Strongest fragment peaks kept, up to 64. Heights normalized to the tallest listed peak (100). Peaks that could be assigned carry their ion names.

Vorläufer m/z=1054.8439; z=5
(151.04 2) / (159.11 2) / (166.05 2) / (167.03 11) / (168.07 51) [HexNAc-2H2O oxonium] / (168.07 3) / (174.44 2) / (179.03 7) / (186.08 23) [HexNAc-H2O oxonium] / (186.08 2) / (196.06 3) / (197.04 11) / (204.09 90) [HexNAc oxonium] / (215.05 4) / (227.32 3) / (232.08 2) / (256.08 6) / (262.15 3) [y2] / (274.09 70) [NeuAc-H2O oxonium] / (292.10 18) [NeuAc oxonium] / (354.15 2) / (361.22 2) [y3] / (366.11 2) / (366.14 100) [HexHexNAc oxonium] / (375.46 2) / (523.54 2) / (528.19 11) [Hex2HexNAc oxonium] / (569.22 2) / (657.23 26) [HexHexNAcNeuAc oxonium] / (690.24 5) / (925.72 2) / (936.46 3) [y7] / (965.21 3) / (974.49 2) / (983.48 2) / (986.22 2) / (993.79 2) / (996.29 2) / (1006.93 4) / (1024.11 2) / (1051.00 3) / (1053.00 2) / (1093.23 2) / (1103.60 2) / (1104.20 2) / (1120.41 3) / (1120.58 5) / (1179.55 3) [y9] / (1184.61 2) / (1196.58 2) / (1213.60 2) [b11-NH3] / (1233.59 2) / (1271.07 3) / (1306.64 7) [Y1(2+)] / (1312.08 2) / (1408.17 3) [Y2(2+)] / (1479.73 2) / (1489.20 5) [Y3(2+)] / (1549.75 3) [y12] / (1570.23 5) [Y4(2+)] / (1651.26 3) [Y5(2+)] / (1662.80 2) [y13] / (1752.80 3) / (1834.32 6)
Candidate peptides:
1. MLN[Glycan:HexNAc5Hex6NeuAc3]TSSLLEQLNEQFNWVSR - 0.90
Modifications: an N-glycan of composition HexNAc5Hex6NeuAc3 on N3
Molecular formula: C214H341N37O113S
Bond coverage: 6 of 19
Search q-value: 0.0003
Order not fixed by the main ion series: M1-L7, E9-L11, N12-E13, Q14-W17, S19-R20

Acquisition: Recorded for this sample: material: plasma. Digestion of the proteins employed trypsin. Fragmentation method: HCD.